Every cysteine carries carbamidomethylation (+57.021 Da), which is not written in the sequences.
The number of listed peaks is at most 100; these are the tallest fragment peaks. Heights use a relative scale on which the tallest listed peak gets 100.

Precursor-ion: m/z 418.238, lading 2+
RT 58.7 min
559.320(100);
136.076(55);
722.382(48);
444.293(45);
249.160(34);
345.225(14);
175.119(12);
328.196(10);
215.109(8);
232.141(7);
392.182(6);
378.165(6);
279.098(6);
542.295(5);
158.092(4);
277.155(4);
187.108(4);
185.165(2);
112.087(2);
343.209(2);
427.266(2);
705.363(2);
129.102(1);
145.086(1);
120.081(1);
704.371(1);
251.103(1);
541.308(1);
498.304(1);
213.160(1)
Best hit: LYDVIGR
Probability: 99%
Also possible: none
Modifications: none | Formula: C38H62N10O11 | Source protein: Uncharacterized protein (g.31530, A0A1B6GWY4) | Position in protein: 333-339 | Neutral mass: 834.461 Da | Residues whose order the peaks leave open: none
Matched peaks: 175.119 (y1), 232.141 (y2), 345.225 (y3), 444.293 (y4), 559.320 (y5), 722.382 (y6), 277.155 (b2), 392.182 (b3), 158.092 (y1-17), 328.196 (y3-17), 427.266 (y4-17), 541.308 (y5-18), 542.295 (y5-17), 704.371 (y6-18), 705.363 (y6-17), 249.160 (a2), 185.165 (int VI-28), 213.160 (int VI), 251.103 (int YD-28), 279.098 (int YD), 378.165 (int YDV), 112.087 (immonium R-17), 136.076 (immonium Y)

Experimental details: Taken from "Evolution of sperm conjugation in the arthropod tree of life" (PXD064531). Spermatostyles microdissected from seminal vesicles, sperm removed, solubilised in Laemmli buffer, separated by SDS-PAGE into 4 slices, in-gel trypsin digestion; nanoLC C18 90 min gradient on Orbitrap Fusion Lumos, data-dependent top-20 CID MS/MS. Digest: trypsin. Acquisition instrument: Orbitrap Fusion Lumos.